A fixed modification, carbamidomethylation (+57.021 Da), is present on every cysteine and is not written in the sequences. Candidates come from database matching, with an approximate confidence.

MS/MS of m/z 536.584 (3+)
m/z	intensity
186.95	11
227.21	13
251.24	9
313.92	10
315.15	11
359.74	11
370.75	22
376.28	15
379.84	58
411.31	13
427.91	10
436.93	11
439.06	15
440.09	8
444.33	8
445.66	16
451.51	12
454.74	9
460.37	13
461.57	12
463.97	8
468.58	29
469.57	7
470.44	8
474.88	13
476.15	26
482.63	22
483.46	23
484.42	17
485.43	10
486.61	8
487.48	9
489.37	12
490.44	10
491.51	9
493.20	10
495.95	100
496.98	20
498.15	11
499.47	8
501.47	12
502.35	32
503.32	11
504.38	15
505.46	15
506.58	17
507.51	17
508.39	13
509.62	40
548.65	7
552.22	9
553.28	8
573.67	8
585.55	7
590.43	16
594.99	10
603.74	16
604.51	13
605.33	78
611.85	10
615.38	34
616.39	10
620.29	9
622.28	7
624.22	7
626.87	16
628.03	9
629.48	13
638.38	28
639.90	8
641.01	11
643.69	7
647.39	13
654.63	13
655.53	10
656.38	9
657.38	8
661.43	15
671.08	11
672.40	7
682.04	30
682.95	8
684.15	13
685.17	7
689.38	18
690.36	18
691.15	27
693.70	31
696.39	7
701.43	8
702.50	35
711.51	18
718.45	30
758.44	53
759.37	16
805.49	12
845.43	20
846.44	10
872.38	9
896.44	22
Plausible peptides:
  GEQSTGENSLEDLTK	0.99
Mods: none
Backbone bonds with an ion: 8 of 14
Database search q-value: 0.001
Peak identities: {"y5": 605.33, "b12-H2O++": 615.38, "b10++": 502.35, "y6": 718.45, "y4": 476.15, "b7": 689.38, "y13++": 711.51, "y12++": 647.39, "y8++": 460.37, "y7": 805.49, "b3": 315.15, "b2": 186.95, "b12++": 624.22}

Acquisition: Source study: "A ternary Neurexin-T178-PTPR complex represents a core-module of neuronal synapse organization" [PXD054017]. The study's record names Mus musculus and Rattus norvegicus. Sample details: material: brain membrane fraction; treatment: affinity purification with anti-NRX3; method: Orbitrap Elite, CID top10. Proteins were proteolysed with trypsin. Fragment tolerance: 0.5 m/z.